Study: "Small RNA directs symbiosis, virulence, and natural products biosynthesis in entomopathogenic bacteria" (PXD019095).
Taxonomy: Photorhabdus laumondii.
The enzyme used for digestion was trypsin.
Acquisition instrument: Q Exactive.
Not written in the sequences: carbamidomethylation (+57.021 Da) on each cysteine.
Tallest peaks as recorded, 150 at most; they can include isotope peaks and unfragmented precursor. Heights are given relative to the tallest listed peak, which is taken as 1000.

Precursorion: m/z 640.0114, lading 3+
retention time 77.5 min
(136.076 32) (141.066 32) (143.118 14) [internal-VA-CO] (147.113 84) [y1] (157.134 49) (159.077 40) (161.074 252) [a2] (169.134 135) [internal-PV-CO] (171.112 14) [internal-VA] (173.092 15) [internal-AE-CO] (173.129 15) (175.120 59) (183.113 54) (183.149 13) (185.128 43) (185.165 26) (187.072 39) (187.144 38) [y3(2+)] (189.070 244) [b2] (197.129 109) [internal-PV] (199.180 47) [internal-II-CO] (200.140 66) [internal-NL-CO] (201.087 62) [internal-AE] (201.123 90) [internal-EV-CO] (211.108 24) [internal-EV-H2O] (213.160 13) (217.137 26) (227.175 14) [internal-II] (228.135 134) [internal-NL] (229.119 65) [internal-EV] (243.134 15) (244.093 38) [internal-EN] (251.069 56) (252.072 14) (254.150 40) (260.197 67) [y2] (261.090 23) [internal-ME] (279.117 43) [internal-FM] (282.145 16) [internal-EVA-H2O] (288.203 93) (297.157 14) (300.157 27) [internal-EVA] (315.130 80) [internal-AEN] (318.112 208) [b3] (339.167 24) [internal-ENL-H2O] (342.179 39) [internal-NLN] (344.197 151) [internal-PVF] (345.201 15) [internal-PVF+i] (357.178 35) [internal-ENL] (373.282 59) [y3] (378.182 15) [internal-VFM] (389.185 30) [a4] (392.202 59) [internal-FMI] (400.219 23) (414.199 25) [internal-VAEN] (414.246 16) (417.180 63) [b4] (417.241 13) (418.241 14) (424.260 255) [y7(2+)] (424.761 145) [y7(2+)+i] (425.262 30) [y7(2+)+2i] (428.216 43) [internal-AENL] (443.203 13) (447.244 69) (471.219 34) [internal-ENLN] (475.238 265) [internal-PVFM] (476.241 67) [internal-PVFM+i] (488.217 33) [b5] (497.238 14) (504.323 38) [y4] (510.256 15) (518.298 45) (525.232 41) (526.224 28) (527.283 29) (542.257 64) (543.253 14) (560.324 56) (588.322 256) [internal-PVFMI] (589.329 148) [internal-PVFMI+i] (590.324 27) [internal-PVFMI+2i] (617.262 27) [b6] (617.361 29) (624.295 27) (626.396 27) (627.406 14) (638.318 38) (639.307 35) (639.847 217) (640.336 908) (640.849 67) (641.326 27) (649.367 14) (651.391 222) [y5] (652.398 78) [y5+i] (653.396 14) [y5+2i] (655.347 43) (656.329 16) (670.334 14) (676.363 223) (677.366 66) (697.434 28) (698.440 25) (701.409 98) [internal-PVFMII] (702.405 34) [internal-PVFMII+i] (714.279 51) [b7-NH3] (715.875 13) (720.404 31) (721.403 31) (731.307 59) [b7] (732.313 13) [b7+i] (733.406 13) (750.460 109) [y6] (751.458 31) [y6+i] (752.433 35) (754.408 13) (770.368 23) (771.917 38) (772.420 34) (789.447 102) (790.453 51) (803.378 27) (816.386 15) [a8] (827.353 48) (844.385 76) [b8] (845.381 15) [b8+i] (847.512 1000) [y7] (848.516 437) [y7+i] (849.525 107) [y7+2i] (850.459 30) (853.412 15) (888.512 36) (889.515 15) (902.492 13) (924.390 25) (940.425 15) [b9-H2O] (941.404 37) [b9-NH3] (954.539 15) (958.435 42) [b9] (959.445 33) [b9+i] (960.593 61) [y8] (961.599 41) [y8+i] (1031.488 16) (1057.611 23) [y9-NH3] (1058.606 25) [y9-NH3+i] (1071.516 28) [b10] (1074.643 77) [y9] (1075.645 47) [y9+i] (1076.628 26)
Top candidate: GMEVAENLNIPVFMIIK
Confidence: 0.99
Modifications: none | Calculated monoisotopic mass: 1917.0104 Da | Share of listed intensity explained: 65% | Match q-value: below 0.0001 | Protein match: FAD:protein FMN transferase (GPY51_14075, A0A6L9JMA2) | Protein's organism: Photorhabdus laumondii | Measured neutral mass: 1917.012 Da | Residues whose order the peaks leave open: G1-M2